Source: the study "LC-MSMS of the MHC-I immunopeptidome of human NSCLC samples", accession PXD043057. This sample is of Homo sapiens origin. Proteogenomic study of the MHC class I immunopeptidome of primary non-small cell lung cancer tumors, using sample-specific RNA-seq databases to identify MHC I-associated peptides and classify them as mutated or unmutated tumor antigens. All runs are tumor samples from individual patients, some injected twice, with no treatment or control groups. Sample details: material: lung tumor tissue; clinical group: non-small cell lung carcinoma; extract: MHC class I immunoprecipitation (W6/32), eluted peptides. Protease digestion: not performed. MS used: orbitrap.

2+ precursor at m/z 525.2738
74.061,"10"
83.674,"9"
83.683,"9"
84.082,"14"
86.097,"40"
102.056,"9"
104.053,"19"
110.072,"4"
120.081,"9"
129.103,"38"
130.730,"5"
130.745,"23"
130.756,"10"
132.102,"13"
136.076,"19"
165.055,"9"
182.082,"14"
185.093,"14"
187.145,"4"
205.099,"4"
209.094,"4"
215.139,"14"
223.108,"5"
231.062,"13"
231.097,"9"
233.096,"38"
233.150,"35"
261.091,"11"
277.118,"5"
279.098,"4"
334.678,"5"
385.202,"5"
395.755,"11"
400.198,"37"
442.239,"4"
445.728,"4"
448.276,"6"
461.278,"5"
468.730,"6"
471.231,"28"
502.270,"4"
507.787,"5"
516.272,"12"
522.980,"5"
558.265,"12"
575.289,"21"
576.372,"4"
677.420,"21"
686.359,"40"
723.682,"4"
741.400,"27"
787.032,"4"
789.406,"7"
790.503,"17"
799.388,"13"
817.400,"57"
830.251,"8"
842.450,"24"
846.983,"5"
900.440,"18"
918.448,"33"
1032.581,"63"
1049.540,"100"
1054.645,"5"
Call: RQADSKMTL
Certainty: confident
Alternative assignments: none close
Calculated mass: 1048.5335 Da
Precursor mass error: -0.5 ppm
Matched intensity: 49%
Backbone bonds with an ion: 5 of 8
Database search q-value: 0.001
From protein: Lysine-specific demethylase 7A (KDM7A, Q6ZMT4)
Organism: Homo sapiens
Precursor neutral mass: 1048.533 Da
Stretches of unproven order: R1-D4
Peaks accounted for:
74.061	immonium T
84.082	immonium K-NH3
86.097	immonium L/I
104.053	immonium M
132.102	y1
215.139	y2-H2O
233.150	y2
334.678	b6-H2O++
400.198	b7-H2O++
471.231	b4
516.272	precursor-H2O++
558.265	b5
686.359	b6
789.406	a7
799.388	b7-H2O
817.400	b7
900.440	b8-H2O
918.448	b8
1049.540	precursor